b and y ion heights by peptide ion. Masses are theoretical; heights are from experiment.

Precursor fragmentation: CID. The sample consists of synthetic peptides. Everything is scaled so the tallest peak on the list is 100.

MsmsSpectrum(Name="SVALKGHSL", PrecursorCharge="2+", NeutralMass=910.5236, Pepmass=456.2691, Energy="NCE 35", peak_list=[
    (132.102, 1, "y1"),
    (187.108, 38, "b2"),
    (207.111, 1, "y4++"),
    (219.134, 17, "y2"),
    (258.145, 28, "b3"),
    (271.158, 1, "y5++"),
    (278.676, 1, "b6++"),
    (327.700, 3, "y6++"),
    (347.206, 12, "b7++"),
    (356.193, 6, "y3"),
    (363.219, 88, "y7++"),
    (371.229, 9, "b4"),
    (390.722, 53, "b8++"),
    (413.214, 24, "y4"),
    (499.324, 1, "b5"),
    (541.309, 31, "y5"),
    (556.345, 1, "b6"),
    (654.393, 27, "y6"),
    (693.404, 26, "b7"),
    (725.430, 100, "y7"),
    (780.436, 1, "b8"),
    (824.499, 1, "y8")
])

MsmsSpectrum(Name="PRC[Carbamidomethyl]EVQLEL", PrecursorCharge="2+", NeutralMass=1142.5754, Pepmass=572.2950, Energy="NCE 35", peak_list=[
    (254.161, 2, "b2"),
    (261.145, 3, "y2"),
    (272.121, 1, "b4++"),
    (321.655, 1, "b5++"),
    (374.229, 3, "y3"),
    (385.684, 7, "b6++"),
    (414.192, 1, "b3"),
    (442.226, 15, "b7++"),
    (502.287, 4, "y4"),
    (506.748, 100, "b8++"),
    (523.769, 1, "y8++"),
    (543.234, 3, "b4"),
    (601.356, 1, "y5"),
    (642.303, 11, "b5"),
    (730.398, 1, "y6"),
    (770.361, 18, "b6"),
    (883.445, 21, "b7"),
    (890.429, 1, "y7"),
    (1012.488, 2, "b8"),
    (1046.530, 1, "y8")
])

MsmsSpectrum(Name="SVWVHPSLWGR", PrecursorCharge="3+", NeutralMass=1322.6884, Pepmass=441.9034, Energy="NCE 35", peak_list=[
    (175.119, 1, "y1"),
    (187.108, 13, "b2"),
    (209.614, 1, "y3++"),
    (232.140, 1, "y2"),
    (266.156, 1, "y4++"),
    (305.161, 1, "b5++"),
    (353.687, 1, "b6++"),
    (358.198, 2, "y6++"),
    (373.187, 2, "b3"),
    (397.203, 1, "b7++"),
    (418.220, 1, "y3"),
    (426.727, 3, "y7++"),
    (472.255, 1, "b4"),
    (476.262, 9, "y8++"),
    (531.304, 1, "y4"),
    (569.301, 100, "y9++"),
    (575.296, 1, "b10++"),
    (609.314, 1, "b5"),
    (618.835, 1, "y10++"),
    (706.367, 1, "b6"),
    (715.389, 1, "y6"),
    (793.399, 1, "b7"),
    (852.448, 1, "y7"),
    (906.483, 1, "b8")
])

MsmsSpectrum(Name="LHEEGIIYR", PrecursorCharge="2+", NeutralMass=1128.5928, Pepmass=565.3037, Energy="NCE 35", peak_list=[
    (175.119, 1, "y1"),
    (251.150, 42, "b2"),
    (338.182, 4, "y2"),
    (380.193, 15, "b3"),
    (451.266, 7, "y3"),
    (508.762, 69, "y8++"),
    (509.235, 69, "b4"),
    (621.372, 14, "y5"),
    (679.341, 6, "b6"),
    (750.414, 24, "y6"),
    (792.425, 4, "b7"),
    (879.457, 100, "y7"),
    (955.488, 2, "b8"),
    (1016.516, 1, "y8")
])